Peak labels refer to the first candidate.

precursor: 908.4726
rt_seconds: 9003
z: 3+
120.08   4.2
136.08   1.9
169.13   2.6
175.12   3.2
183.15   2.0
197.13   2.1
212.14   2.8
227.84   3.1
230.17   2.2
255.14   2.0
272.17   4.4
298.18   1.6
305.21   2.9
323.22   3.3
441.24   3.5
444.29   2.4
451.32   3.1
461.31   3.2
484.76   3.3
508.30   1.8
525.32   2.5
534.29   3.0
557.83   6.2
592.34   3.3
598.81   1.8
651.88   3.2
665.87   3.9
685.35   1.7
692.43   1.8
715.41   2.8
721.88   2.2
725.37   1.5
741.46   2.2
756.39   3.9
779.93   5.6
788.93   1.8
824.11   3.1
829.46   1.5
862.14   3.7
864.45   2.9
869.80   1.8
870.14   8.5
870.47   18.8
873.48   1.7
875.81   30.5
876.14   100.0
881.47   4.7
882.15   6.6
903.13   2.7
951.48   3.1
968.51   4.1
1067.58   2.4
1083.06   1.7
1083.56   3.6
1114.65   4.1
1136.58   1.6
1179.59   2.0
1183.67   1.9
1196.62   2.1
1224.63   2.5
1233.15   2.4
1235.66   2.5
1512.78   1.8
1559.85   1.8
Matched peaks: 175.12 -> y1; 272.17 -> y2; 525.32 -> y4; 685.35 -> y5; 881.47 -> y7; 441.24 -> y7 2+; 968.51 -> y8; 484.76 -> y8 2+; 1067.58 -> y9; 534.29 -> y9 2+; 1196.62 -> y10; 598.81 -> y10 2+; 721.88 -> y12 2+; 461.31 -> b1; 1114.65 -> b7; 557.83 -> b7 2+; 255.14 -> y2-NH3; 508.30 -> y4-NH3; 864.45 -> y7-NH3; 951.48 -> y8-NH3; 1179.59 -> y10-NH3; 756.39 -> y13-H3PO4 2+; 1083.06 -> y19-H3PO4 2+; 741.46 -> b4-NH3; 1183.67 -> b8-H3PO4; 592.34 -> b8-H3PO4 2+; 665.87 -> b9-H3PO4 2+; 715.41 -> b10-H3PO4 2+; 779.93 -> b11-H3PO4 2+; 829.46 -> b12-H3PO4 2+; 875.81 -> precursor-H3PO4 3+; 298.18 -> int(PLS); 120.08 -> imm F; 305.21 -> intact tag; 1083.56 -> y19-H3PO4 2+ M+1
Sequences that fit: {"[TMTpro]-RPLSIQDS[Phospho]FVEVSPVC[Carbamidomethyl]PRPR": "firm"}
PTMs: a TMTpro tag on the N-terminus, phosphorylation on S8 and carbamidomethylation on C16
Calculated monoisotopic mass: 2722.3951 Da
Bonds covered: 11 of 19
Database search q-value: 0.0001
Organism: Homo sapiens
Neutral mass: 2722.396 Da

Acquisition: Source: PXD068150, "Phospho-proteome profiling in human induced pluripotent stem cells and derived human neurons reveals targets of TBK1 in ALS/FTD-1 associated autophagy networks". organism=Homo sapiens. Protein digestion was performed with trypsin. Method used for fragmentation: HCD.